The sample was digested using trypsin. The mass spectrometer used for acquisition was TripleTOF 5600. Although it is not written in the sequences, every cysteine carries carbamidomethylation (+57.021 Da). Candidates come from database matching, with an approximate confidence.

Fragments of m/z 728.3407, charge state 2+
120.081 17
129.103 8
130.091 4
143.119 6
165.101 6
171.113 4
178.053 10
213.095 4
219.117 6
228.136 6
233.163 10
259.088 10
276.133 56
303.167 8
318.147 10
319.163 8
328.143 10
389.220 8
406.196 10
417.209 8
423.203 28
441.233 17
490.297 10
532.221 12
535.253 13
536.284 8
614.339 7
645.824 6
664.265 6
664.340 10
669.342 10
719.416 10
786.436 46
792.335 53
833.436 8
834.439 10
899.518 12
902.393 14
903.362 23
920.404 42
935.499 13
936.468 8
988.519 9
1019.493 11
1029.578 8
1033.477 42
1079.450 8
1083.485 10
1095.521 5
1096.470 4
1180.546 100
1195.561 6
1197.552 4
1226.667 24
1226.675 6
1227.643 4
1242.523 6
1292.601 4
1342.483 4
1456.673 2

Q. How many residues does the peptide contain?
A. 13 residues.

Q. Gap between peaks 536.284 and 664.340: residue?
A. The interval measures 128.056 and matches glutamine (Q), residue mass 128.059.

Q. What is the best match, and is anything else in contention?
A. {"FQFIQGAEESGDK": "confident"}

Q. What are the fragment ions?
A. 1180.546 (y11); 276.133 (b2); 792.335 (y8); 920.404 (y9); 1033.477 (y10); 423.203 (b3); 903.362 (y9-NH3); 120.081 (imm F); 902.393 (y9-H2O); 406.196 (y4); 664.340 (b5); 129.103 (y1-H2O); 319.163 (y3); 389.220 (internal QFI); 536.284 (b4)

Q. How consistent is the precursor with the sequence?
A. The error is -0.6 ppm relative to the theoretical m/z of 728.3412.

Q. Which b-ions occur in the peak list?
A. b2, b3, b4 and b5.